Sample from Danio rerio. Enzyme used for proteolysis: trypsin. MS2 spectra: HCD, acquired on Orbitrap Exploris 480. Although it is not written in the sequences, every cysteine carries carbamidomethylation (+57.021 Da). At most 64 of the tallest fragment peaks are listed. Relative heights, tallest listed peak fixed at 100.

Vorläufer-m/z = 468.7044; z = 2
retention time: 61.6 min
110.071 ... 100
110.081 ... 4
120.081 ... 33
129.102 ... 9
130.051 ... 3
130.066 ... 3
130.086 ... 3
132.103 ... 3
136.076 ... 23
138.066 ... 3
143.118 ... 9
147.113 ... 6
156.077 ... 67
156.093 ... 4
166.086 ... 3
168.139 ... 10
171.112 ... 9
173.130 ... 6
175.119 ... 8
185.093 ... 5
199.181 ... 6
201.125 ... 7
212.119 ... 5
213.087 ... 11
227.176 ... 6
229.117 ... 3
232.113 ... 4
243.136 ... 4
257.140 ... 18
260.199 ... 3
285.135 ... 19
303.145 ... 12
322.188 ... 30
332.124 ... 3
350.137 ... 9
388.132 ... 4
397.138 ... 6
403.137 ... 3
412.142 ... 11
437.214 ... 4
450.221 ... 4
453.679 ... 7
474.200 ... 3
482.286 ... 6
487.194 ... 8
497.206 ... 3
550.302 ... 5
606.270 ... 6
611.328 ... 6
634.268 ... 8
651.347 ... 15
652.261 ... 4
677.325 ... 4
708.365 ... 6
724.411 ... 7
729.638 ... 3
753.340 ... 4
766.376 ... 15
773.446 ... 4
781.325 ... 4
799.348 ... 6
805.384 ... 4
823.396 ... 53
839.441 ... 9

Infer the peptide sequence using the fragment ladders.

Taking the precursor at m/z 468.7044 with its charge of 2+, we get a neutral mass of 935.394 Da.

We read the y series from the C-terminus, starting from water plus a proton (19.018):
y1 156.077: +137.059 = H
y2 303.145: +147.068 = F
y3 450.221: +147.076 = F
y5 652.261: +202.040 = possibly D + S
y6 799.348: +147.087 = F
MH+ exceeds the last y ion by 137.05, corresponding to H

b fragments, read from the N-terminus, starting with one proton (1.007):
b2 285.135: +284.128 = possibly F + H
b4 487.194: +202.059 = possibly A + M, or D + S
b5 634.268: +147.074 = F
b6 781.325: +147.057 = F
Last b ion to whole peptide (MH+, less water): 137.07 = H

Together the steps give HF<202.059>FFH, with each open stretch written as its mass.

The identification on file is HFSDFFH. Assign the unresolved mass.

SD accounts for the 202.059 gap (calc. 202.059).
Calculated mass 935.393 Da; observed 935.394 Da.

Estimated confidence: fairly high
Fragment ions:
imm(H): 110.071
imm(F): 120.081
y1-18: 138.066
y1: 156.077
a2: 257.140
b2: 285.135
y2: 303.145
int. FSD-18: 332.124
int. FSD: 350.137
y3: 450.221
b4: 487.194
int. FSDF: 497.206
a5: 606.270
b5: 634.268
y5: 652.261
a6: 753.340
b6: 781.325
y6: 799.348